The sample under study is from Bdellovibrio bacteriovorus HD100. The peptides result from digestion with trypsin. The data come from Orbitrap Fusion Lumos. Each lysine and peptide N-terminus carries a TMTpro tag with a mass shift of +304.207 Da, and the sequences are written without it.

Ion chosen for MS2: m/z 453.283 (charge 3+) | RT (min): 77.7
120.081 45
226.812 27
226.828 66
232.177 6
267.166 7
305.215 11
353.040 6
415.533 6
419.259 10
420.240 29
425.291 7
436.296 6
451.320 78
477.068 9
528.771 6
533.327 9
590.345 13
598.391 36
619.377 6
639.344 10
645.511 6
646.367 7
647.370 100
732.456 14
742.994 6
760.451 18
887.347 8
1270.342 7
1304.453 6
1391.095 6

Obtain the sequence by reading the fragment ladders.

Precursor at m/z 453.283 and 3+, hence neutral mass 1356.827 Da.

b series, read from the N-terminus, starting from a proton (1.007):
b1 420.240: +419.233 = D with the terminal +304.21
b2 533.327: +113.087 = L/I
b3 590.345: +57.018 = G
b4 647.370: +57.025 = G
b5 760.451: +113.081 = L/I
Whole peptide (MH+, less water) minus the last b ion: 579.37 = a gap consistent with F + K(+304.21)

That gives DLGGL[579.37]; these steps do not settle the rest. Mass does not tell L from I, so L stands for either.

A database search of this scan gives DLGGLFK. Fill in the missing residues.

579.37 Da is FK[TMTpro], whose residues add up to 579.371.
Calculated mass 1356.826 Da; observed 1356.827 Da.

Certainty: 99%
Explained peaks: 120.08 Imm-F, 305.22 tag ion, 420.24 b1, 451.32 y1, 533.33 b2, 590.35 b3, 598.39 y2, 619.38 a4, 647.37 b4, 732.46 a5, 760.45 b5